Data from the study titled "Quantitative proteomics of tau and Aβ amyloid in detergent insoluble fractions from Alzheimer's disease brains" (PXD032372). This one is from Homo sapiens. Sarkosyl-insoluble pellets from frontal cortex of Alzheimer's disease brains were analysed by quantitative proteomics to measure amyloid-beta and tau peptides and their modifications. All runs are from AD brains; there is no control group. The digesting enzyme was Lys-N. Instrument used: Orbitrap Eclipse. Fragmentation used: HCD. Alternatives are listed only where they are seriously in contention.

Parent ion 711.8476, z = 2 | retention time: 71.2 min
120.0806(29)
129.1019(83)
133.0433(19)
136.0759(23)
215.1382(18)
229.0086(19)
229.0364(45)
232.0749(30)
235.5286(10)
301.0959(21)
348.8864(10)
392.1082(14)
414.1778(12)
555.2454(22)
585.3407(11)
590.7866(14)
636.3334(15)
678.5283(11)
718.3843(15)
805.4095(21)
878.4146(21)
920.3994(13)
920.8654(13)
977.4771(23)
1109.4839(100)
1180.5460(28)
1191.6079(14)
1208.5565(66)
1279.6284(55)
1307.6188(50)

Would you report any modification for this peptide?
Yes. Modification list: carbamidomethylation on C2 and carbamidomethylation on C3.

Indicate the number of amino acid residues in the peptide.
It contains 12 residues.

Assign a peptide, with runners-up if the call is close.
1. AC[Carbamidomethyl]C[Carbamidomethyl]LLYRGDVVP	confident, 99%

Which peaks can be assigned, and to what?
- 133.0433: imm. C(cam)
- 136.0759: imm. Y
- 215.1382: y2
- 232.0749: b2
- 392.1082: b3
- 555.2454: b9++
- 805.4095: y7
- 920.3994: b7-NH3
- 1109.4839: b9
- 1191.6079: y10
- 1208.5565: b10
- 1279.6284: a11
- 1307.6188: b11